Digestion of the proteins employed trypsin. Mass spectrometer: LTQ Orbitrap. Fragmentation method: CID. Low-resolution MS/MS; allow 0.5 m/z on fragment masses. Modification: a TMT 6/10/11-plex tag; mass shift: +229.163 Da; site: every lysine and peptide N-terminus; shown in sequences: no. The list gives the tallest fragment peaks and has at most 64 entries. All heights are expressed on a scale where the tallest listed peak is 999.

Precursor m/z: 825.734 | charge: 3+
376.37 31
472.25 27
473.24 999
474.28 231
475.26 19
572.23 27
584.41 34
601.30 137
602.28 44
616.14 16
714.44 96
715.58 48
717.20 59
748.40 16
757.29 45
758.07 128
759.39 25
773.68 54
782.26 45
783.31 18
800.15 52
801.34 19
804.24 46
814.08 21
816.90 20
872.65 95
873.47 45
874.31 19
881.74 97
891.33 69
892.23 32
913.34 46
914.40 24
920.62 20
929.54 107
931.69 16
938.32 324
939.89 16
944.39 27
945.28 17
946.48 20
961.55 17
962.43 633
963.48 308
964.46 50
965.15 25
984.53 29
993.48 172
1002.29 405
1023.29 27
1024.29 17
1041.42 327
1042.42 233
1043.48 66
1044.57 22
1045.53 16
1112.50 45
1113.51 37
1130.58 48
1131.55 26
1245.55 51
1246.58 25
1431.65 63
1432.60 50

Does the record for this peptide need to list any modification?
None to report.

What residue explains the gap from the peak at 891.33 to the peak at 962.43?
Observed difference: 71.10. Matching residue: alanine (A). Residue mass: 71.04.

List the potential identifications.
{"DENESSAPADGEGGSELQPK": "99%"}

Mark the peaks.
473.24 (y2), 962.43 (b7), 1002.29 (b18^2+), 1041.42 (b19-H2O^2+ or b8-H2O), 938.32 (b17^2+), 963.48 (b7 isotope), 601.30 (y3), 881.74 (b16^2+), 714.44 (y4), 872.65 (b16-H2O^2+), 891.33 (b6), 1431.65 (b12), 717.20 (b4), 1245.55 (b10), 1432.60 (b12 isotope), 715.58 (y4 isotope), 1130.58 (b9), 804.24 (b5), 757.29 (y13^2+), 1112.50 (b9-H2O), 602.28 (y3 isotope), 584.41 (y3-NH3), 892.23 (b6 isotope), 376.37 (y1), 1131.55 (b9 isotope), 1246.58 (b10 isotope)

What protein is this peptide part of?
Telomeric repeat-binding factor 2 (TERF2, Q15554), residues 376 to 395.

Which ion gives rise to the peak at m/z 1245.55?
The ion b10 accounts for m/z 1245.55: the first 10 residues (DENESSAPAD), charge 1+.